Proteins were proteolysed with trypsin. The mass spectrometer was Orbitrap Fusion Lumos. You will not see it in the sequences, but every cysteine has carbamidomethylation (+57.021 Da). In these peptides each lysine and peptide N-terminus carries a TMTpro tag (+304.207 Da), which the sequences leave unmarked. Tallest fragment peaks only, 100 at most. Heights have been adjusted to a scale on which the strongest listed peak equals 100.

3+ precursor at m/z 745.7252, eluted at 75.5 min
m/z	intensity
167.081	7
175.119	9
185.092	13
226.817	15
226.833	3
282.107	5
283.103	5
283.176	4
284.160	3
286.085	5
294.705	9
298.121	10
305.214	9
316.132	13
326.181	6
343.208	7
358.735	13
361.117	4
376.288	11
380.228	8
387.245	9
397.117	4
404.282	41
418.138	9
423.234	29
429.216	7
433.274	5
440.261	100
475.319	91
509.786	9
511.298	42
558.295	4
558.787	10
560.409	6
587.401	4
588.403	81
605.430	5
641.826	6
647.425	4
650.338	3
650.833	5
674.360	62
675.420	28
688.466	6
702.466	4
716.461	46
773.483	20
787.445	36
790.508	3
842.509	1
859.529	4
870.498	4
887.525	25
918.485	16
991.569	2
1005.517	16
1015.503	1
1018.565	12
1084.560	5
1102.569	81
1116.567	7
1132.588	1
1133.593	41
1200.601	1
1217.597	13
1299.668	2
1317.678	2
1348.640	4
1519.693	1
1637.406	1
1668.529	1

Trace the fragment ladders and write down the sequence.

Since the precursor at m/z 745.7252 has charge 3+, its neutral mass is 2234.154 Da.

y-ion ladder, read starting at the C-terminus, from H2O plus a proton (19.018):
y1 175.119: +156.101 = R
y3 343.208: +168.089 = a gap that fits A + P (order open)
y4 440.261: +97.053 = P
y5 511.298: +71.037 = A
y6 674.360: +163.062 = Y
y7 787.445: +113.085 = L/I
y8 918.485: +131.040 = M
y9 1005.517: +87.032 = S
y10 1102.569: +97.052 = P
y11 1217.597: +115.028 = D
y12 1348.640: +131.043 = M
y14 1519.693: +171.053 = a gap that fits G + N (order open)
Interval from the last y ion to the full peptide (MH+): 715.47 = an open gap

b series, read from the N-terminus, beginning at a proton (1.007):
b1 404.282: +403.275 = V with the terminal +304.21
b2 475.319: +71.037 = A
b3 588.403: +113.084 = L/I
b4 716.461: +128.058 = Q
b5 773.483: +57.022 = G
b6 887.525: +114.042 = N
b7 1018.565: +131.040 = M
b8 1133.593: +115.028 = D
b10 1317.678: +184.085 = a gap that fits P + S (order open)

These singly charged ions give only part of the sequence: VALQGNMDPSMLYAP(168.089 Da)R. Mass does not tell L from I, so L stands for either.

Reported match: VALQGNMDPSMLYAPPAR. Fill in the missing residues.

- PA: calculated 168.090, observed 168.089
Total: 2234.151 Da calculated, 2234.154 Da from the precursor.

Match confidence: confident
Explained peaks: y1 (175.12), y3 (343.21), y4 (440.26), y5 (511.30), y6 (674.36), y7 (787.45), y8 (918.49), y9 (1005.52), y10 (1102.57), y11 (1217.60), y12 (1348.64), y14 (1519.69), b1 (404.28), b2 (475.32), b3 (588.40), b4 (716.46), b5 (773.48), b6 (887.53), b7 (1018.57), b8 (1133.59), b10 (1317.68), y3-NH3 (326.18), y4-NH3 (423.23), y10-H2O (1084.56), b6-NH3 (870.50), b8-NH3 (1116.57), b10-H2O (1299.67), a1 (376.29), a3 (560.41), a4 (688.47), a6 (859.53), int. PS-H2O (167.08), int. PS (185.09), int. PSM-H2O (298.12), int. PSM (316.13), int. NMD (361.12), int. GNMD (418.14), int. PSML (429.22), tag ion (305.21)